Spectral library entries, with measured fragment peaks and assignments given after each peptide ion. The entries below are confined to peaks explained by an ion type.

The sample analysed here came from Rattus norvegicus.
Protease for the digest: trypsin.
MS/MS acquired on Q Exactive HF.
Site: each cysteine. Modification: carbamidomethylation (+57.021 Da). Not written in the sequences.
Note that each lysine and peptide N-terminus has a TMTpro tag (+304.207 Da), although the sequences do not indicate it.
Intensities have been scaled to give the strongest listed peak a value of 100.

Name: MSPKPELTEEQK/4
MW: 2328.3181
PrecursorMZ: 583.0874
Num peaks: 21
305.214 19 whole tag
340.186 4 internal PEL
436.254 7 b1
451.320 44 y1
561.370 4 y2-H2O
562.351 14 y2-NH3
579.379 19 y2
690.410 4 y3-H2O
708.421 11 y3
820.430 3 y4-NH3
837.464 6 y4
895.516 7 y10-NH3^2
1024.646 13 a4
1052.641 100 b4
1250.741 7 a6
1278.736 43 b6
1363.828 3 a7
1391.821 13 b7
1474.858 7 b8-H2O
1492.871 6 b8
1621.908 5 b9
Estimated probability: 99%

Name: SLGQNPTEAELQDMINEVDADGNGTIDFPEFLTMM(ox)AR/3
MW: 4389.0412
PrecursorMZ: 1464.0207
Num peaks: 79
175.119 8 y1
181.097 2 internal PT-H2O
199.107 2 internal PT
227.102 3 internal PE
242.150 2 internal LQ
244.092 12 internal QD
246.156 7 y2
310.140 4 internal PTE-H2O
328.150 2 internal PTE
329.193 4 y3-CH4SO
343.161 4 internal NEV
357.176 13 internal LQD
374.171 5 internal FPE
375.133 4 internal QDM
392.246 11 b1
393.191 9 y3
399.187 3 internal PTEA
458.188 3 internal NEVD
460.234 5 y4-CH4SO
477.335 2 a2
486.219 3 internal ELQD
488.217 4 internal LQDM
505.330 12 b2
524.232 8 y4
528.229 7 internal PTEAE
561.281 12 y5-CH4SO
562.351 7 b3
625.279 21 y5
641.314 3 internal PTEAEL
662.416 4 a4
674.365 7 y6-CH4SO
690.410 31 b4
738.364 12 y6
776.458 8 a5
787.427 6 b5-NH3
804.453 100 b5
821.433 10 y7-CH4SO
885.433 12 y7
901.505 5 b6
950.478 2 y8-CH4SO
974.562 2 a7
984.542 9 b7-H2O
1002.554 19 b7
1014.474 2 y8
1047.528 51 y9-CH4SO
1093.510 3 y9-H2O
1103.603 4 a8
1111.527 54 y9
1113.585 21 b8-H2O
1131.596 45 b8
1185.611 4 b9-NH3
1194.597 26 y10-CH4SO
1202.633 38 b9
1258.595 22 y10
1303.681 3 a10
1309.624 21 y11-CH4SO
1313.659 8 b10-H2O
1331.676 42 b10
1355.601 2 y11-H2O
1373.622 22 y11
1422.708 8 y12-CH4SO
1426.748 3 b11-H2O
1444.760 19 b11
1486.706 7 y12
1523.757 3 y13-CH4SO
1572.819 7 b12
1580.778 7 y14-CH4SO
1587.754 2 y13
1644.775 5 y14
1669.830 6 b13-H2O
1687.845 8 b13
1751.841 5 y16-CH4SO
1800.865 2 b14-H2O
1815.840 3 y16
1818.885 5 b14
1866.868 2 y17-CH4SO
1931.978 3 b15
2157.038 3 b17-H2O
2175.056 8 b17
Estimated probability: 95%

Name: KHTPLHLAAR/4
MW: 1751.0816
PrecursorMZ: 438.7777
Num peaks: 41
110.071 100 imm H
112.087 2 imm R-NH3
158.092 5 y1-NH3
175.119 19 y1
183.149 6 internal PL-CO
185.128 2 internal LA
211.144 1 internal PL
223.155 8 internal LH-CO
229.129 4 y2-NH3
239.114 3 internal HT
246.156 3 y2
251.150 11 internal LH
300.166 3 y3-NH3
305.214 4 whole tag
317.193 23 y3
322.188 2 internal HLA
348.203 3 internal PLH
413.251 2 y4-NH3
430.277 51 y4
441.612 1 b6^3
550.309 4 y5-NH3
567.336 66 y5
584.379 2 b5-H2O^2
680.420 17 y6
709.521 5 a1
737.516 21 b1
760.447 3 y7-NH3
777.472 55 y7
846.580 22 a2
874.575 33 b2
878.519 8 y8
947.627 12 a3
957.611 17 b3-H2O
975.623 35 b3
997.570 2 y9-H2O
1015.580 7 y9
1054.666 5 b4-H2O
1072.676 10 b4
1157.764 19 a5
1185.759 25 b5
1752.086 6 p
Estimated probability: 99%

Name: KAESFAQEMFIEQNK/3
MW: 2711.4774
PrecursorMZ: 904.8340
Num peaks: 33
120.081 7 imm F
240.098 5 internal QE-H2O
258.108 6 internal QE
305.214 15 whole tag
451.320 27 y1
565.363 17 y2
676.394 6 y3-NH3
693.421 16 y3
737.516 5 b1
804.452 5 y4-H2O
805.438 3 y4-NH3
822.464 32 y4
935.547 14 y5
937.596 8 b3
1010.537 3 b12^2
1024.630 7 b4
1082.615 15 y6
1143.702 6 a5
1171.696 11 b5
1213.660 6 y7
1242.734 17 b6
1342.706 9 y8
1342.798 6 a7
1370.792 35 b7
1471.842 12 a8
1481.824 4 b8-H2O
1499.836 100 b8
1602.881 7 a9
1612.852 5 b9-H2O
1630.876 58 b9
1749.948 10 a10
1777.944 31 b10
1891.028 7 b11
Estimated probability: 99%

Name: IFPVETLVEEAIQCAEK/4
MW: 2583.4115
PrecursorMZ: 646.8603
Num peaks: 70
120.081 6 imm F
157.133 3 internal AI-CO
169.133 4 internal PV-CO
173.092 2 internal EA-CO
185.128 1 internal AI
185.165 2 internal LV-CO
187.144 4 internal TL-CO
197.128 4 internal PV
201.087 5 internal EA
201.123 2 internal VE-CO
204.080 3 internal CA-CO
213.087 8 internal ET-H2O
213.160 2 internal LV
215.139 2 internal TL
229.118 8 internal VE
231.097 2 internal ET
232.075 3 internal CA
241.082 3 internal EE-H2O
242.150 4 internal IQ
259.092 7 internal EE
289.096 2 internal QC
305.214 5 whole tag
312.119 5 internal EEA-H2O
313.187 2 internal AIQ
314.171 1 internal EAI
326.171 9 internal PVE
330.129 11 internal EEA
343.107 3 internal CAE-H2O
344.181 1 internal ETL
358.161 6 internal VEE
361.117 2 internal CAE
390.304 3 a1
397.210 3 y4-H2O^2
418.298 24 b1
429.198 7 internal VEEA
443.213 3 internal EEAI
443.250 2 internal VETL
451.320 41 y1
470.244 2 y5^2
537.372 3 a2
562.352 12 y2-H2O
565.366 100 b2
580.362 44 y2
633.388 2 y3-H2O
651.399 36 y3
662.419 25 b3
733.493 7 a4
761.488 52 b4
793.420 2 y4-H2O
794.405 2 y4-NH3
811.429 42 y4
890.530 39 b5
921.477 12 y5-H2O
922.462 13 y5-NH3
939.488 19 y5
963.584 2 a6
973.567 52 b6-H2O
991.578 40 b6
1052.573 5 y6
1076.667 1 a7
1086.651 26 b7-H2O
1104.662 16 b7
1123.611 3 y7
1185.720 6 b8-H2O
1203.731 13 b8
1252.652 1 y8
1314.762 4 b9-H2O
1332.772 2 b9
1381.696 1 y9
1443.806 3 b10-H2O
Estimated probability: 99%